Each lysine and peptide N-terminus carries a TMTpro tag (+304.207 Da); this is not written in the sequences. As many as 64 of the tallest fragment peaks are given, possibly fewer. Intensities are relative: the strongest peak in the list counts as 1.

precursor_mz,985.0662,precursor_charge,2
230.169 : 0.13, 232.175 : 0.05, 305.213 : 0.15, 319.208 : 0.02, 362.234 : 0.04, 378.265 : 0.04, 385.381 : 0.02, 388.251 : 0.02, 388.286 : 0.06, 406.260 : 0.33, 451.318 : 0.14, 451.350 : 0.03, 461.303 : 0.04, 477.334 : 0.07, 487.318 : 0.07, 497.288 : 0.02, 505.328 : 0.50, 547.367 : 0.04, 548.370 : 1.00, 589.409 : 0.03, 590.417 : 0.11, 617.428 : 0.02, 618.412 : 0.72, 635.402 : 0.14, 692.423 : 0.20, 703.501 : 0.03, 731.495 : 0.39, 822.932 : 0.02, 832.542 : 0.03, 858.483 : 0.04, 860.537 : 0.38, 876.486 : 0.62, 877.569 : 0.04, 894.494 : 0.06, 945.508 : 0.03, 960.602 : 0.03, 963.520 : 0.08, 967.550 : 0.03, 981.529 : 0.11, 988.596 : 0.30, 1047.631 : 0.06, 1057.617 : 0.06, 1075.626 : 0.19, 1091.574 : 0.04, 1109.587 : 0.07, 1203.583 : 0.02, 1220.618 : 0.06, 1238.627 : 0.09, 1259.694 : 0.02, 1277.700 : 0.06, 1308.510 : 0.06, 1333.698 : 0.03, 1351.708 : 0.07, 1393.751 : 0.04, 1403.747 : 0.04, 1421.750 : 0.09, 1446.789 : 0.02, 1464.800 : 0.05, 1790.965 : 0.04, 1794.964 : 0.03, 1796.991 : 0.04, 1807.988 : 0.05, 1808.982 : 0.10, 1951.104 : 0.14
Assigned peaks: 305.213 [intact tag]; 378.265 [a1+]; 406.260 [b1+]; 451.318 [y1+]; 477.334 [a2+]; 487.318 [b2-H2O+]; 505.328 [b2+]; 548.370 [y2+]; 590.417 [a3+]; 618.412 [b3+]; 635.402 [y3+]; 692.423 [y4+]; 703.501 [a4+]; 731.495 [b4+]; 832.542 [a5+]; 860.537 [b5+]; 876.486 [y5-H2O+]; 894.494 [y5+]; 960.602 [a6+]; 963.520 [y6-H2O+]; 981.529 [y6+]; 988.596 [b6+]; 1047.631 [a7+]; 1057.617 [b7-H2O+]; 1075.626 [b7+]; 1091.574 [y7-H2O+]; 1109.587 [y7+]; 1220.618 [y8-H2O+]; 1238.627 [y8+]; 1259.694 [b8-H2O+]; 1277.700 [b8+]; 1333.698 [y9-H2O+]; 1351.708 [y9+]; 1393.751 [a10+]; 1403.747 [b10-H2O+]; 1421.750 [b10+]; 1446.789 [y10-H2O+]; 1464.800 [y10+]
Best candidate: TVIIEQSW(ox)GSPK
P(correct): 90%
Other possibilities: n/a
Monoisotopic mass: 1968.1177 Da; Precursor error: +0.1 ppm; Matched intensity: 85%; Backbone bonds with an ion: 11 of 11; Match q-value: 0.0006; Protein: 60 kDa heat shock protein, mitochondrial (Hspd1, P63038); Organism: Mus musculus; Observed mass: 1968.118 Da

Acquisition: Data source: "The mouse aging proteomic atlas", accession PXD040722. The material is from Mus musculus. Conditions of this sample: strain: C57BL/6J; genotype: wild type; mixed in run: ages 6, 15, 24 and 30 months. The digesting enzyme was trypsin. The mass spectrometer used for acquisition was Orbitrap Fusion Lumos.